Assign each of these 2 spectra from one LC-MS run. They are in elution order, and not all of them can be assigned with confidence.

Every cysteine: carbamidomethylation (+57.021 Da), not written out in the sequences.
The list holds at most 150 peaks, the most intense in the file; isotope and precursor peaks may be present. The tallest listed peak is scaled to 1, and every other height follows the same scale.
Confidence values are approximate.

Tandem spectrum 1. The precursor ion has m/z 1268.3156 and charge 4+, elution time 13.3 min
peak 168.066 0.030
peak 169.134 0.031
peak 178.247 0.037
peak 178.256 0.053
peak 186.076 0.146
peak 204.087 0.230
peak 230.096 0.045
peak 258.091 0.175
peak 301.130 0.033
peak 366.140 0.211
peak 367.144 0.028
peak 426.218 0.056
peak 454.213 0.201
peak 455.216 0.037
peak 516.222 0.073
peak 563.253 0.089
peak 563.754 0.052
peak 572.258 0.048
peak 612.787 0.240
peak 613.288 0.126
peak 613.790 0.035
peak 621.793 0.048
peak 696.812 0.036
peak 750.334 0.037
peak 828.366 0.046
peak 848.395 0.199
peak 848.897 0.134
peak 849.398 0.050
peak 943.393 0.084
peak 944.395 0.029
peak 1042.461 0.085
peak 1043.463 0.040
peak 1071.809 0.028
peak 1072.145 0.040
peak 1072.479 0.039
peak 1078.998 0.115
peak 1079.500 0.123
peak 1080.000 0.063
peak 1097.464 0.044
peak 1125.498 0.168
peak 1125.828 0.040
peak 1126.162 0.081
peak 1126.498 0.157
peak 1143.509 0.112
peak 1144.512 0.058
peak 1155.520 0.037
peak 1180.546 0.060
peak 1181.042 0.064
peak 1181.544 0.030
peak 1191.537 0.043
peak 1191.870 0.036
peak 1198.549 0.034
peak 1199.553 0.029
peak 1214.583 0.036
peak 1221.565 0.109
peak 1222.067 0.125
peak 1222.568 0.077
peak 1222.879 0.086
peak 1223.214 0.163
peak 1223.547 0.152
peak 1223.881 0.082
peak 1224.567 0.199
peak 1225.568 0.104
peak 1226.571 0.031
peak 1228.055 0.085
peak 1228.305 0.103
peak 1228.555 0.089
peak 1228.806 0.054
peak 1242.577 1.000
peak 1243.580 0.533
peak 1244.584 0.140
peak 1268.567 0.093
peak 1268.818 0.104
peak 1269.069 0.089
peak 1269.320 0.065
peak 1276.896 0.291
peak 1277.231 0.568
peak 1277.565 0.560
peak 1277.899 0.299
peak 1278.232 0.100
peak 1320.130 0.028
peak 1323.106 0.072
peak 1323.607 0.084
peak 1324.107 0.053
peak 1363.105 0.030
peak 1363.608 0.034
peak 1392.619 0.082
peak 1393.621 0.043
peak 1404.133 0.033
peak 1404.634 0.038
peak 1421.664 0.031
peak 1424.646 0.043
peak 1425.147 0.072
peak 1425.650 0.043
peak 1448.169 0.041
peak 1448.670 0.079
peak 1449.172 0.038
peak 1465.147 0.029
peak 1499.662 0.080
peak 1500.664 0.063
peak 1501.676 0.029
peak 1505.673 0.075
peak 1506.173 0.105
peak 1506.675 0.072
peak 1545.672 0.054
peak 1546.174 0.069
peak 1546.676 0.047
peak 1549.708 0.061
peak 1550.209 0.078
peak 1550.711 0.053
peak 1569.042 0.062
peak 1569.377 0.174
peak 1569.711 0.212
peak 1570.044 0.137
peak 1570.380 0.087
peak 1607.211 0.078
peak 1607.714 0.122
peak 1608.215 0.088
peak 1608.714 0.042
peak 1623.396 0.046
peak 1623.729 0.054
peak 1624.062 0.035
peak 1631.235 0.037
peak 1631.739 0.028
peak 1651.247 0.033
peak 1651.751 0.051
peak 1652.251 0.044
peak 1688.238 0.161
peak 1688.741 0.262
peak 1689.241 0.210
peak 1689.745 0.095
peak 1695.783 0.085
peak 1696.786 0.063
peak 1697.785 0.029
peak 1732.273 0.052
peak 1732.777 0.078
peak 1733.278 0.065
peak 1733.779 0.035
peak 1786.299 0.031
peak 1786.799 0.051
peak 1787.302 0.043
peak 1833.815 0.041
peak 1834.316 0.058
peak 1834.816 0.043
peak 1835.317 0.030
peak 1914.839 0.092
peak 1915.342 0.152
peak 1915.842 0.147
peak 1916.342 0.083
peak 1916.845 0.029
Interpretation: unknown

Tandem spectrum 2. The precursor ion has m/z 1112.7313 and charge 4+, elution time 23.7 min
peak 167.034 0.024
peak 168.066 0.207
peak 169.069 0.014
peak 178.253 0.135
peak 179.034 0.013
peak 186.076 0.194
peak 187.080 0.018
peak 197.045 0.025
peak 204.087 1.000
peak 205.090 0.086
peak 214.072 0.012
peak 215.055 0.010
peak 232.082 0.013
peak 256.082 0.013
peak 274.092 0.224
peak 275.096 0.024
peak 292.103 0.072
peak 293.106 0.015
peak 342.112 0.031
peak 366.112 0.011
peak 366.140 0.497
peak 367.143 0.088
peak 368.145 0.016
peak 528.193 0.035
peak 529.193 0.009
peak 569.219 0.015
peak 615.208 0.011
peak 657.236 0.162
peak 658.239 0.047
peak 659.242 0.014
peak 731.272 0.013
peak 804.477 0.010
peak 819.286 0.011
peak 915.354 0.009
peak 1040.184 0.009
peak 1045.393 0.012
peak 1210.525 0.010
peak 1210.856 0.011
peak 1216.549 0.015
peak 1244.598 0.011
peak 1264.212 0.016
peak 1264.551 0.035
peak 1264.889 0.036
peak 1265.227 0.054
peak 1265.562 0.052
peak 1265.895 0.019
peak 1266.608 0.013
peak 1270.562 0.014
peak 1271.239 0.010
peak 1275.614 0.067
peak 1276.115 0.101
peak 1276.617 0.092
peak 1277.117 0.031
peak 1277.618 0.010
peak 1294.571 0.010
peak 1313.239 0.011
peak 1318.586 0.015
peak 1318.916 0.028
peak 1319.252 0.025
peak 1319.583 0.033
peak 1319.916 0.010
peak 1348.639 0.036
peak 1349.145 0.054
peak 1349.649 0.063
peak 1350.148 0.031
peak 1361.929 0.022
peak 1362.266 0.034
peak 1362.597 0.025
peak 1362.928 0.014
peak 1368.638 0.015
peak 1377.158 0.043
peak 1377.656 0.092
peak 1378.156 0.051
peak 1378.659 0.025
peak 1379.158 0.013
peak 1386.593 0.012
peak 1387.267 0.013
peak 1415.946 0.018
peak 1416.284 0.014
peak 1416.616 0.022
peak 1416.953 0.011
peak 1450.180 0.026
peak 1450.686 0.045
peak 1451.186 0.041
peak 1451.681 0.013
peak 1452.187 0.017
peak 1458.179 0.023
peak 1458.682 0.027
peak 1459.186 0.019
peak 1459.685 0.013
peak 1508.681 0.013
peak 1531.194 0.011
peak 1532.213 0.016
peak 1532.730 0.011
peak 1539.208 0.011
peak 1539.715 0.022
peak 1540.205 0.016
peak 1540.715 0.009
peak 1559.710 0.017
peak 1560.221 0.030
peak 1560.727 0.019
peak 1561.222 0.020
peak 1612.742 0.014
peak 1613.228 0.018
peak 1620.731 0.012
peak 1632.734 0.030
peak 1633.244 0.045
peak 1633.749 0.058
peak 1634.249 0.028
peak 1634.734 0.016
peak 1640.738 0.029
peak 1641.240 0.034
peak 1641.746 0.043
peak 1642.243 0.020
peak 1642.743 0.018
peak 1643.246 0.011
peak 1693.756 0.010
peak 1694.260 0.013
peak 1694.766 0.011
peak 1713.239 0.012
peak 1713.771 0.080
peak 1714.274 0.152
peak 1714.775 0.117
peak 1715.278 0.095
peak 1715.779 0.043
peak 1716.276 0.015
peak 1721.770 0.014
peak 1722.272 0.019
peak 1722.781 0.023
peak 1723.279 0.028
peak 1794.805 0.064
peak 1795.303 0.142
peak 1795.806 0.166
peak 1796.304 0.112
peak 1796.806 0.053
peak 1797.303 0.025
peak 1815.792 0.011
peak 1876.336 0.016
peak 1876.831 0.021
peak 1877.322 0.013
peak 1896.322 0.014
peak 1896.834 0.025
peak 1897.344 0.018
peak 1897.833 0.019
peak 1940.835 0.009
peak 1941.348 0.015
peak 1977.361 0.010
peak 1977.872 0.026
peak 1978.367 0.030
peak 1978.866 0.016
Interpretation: LAGKPTHVN[Glycan:HexNAc5Hex4Fuc1NeuAc1]VSVVMAEVDGTCY [0.90]
Assignments: oxonium HexNAc at 204.09 | oxonium HexHexNAc at 366.14 | oxonium NeuAc-H2O at 274.09 | oxonium HexNAc-2H2O at 168.07 | oxonium HexNAc-H2O at 186.08 | oxonium HexHexNAcNeuAc at 657.24 | Y1++ isotope at 1276.12 | Y2++ isotope at 1377.66 | Y1++ 2nd isotope at 1276.62 | oxonium HexHexNAc isotope at 367.14 | oxonium HexNAc isotope at 205.09 | oxonium NeuAc at 292.10 | Y1++ at 1275.61 | Y1+Fuc++ 2nd isotope at 1349.65 | Y1+Fuc++ isotope at 1349.15 | Y2++ 2nd isotope at 1378.16 | oxonium HexHexNAcNeuAc isotope at 658.24 | Y2+Fuc++ isotope at 1450.69 | Y2++ at 1377.16 | Y2+Fuc++ 2nd isotope at 1451.19 | Y1+Fuc++ at 1348.64 | oxonium Hex2HexNAc at 528.19 | Y1+Fuc++ 3rd isotope at 1350.15 | y2 at 342.11 | Y1++ 3rd isotope at 1277.12 | Y3++ isotope at 1458.68 | y18 at 1977.87 | Y2+Fuc++ at 1450.18 | Y2++ 3rd isotope at 1378.66 | oxonium NeuAc-H2O isotope at 275.10 | Y3++ at 1458.18 | Y4++ isotope at 1539.72 | Y3++ 2nd isotope at 1459.19 | oxonium HexNAc-H2O isotope at 187.08 | oxonium HexHexNAc 2nd isotope at 368.15 | y18 isotope at 1978.87 | Y4++ 2nd isotope at 1540.21 | oxonium NeuAc isotope at 293.11 | oxonium HexNAc-2H2O isotope at 169.07 | oxonium HexHexNAcNeuAc 2nd isotope at 659.24 | Y3++ 3rd isotope at 1459.69 | Y2+Fuc++ 3rd isotope at 1451.68 | y9 at 1045.39 | Y4++ at 1539.21 | y5 at 615.21 | b8 at 804.48 | oxonium Hex2HexNAc isotope at 529.19 | Y4++ 3rd isotope at 1540.72

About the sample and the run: Source species: Homo sapiens. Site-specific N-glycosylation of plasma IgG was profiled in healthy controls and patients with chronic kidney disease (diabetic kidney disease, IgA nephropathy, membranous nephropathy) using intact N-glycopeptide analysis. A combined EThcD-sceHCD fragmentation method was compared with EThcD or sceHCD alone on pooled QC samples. Enzyme used for proteolysis: trypsin. Fragmentation: HCD; instrument: Orbitrap Fusion Lumos.